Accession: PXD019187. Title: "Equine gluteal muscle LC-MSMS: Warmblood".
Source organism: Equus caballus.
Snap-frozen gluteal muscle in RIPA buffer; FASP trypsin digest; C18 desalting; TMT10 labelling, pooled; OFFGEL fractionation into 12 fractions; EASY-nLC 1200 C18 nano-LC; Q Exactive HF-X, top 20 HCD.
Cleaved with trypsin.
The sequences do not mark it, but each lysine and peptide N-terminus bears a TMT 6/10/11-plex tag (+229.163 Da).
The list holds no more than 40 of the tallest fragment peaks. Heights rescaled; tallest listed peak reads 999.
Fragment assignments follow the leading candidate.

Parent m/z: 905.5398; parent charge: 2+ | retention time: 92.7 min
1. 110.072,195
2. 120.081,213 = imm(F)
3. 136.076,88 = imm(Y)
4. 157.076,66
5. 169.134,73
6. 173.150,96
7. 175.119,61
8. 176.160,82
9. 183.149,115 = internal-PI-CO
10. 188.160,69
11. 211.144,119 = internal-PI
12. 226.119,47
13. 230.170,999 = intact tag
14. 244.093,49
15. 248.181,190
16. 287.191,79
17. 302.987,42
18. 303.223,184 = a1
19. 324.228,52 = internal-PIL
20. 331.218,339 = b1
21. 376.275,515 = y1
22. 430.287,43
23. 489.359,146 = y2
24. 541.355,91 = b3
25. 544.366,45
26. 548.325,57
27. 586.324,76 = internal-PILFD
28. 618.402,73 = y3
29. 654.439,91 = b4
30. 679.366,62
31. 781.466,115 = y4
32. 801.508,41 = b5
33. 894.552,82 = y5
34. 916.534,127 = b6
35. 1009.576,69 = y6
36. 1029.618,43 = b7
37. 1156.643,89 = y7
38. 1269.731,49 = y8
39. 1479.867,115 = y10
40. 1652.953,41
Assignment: TPILFDIYEIK
Reliability: high, 99%
Modified residues: only the fixed ones | Monoisotopic mass: 1809.0694 Da | Precursor error: -2.4 ppm | Bonds covered: 9 of 10 | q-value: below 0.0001 | Measured neutral mass: 1809.065 Da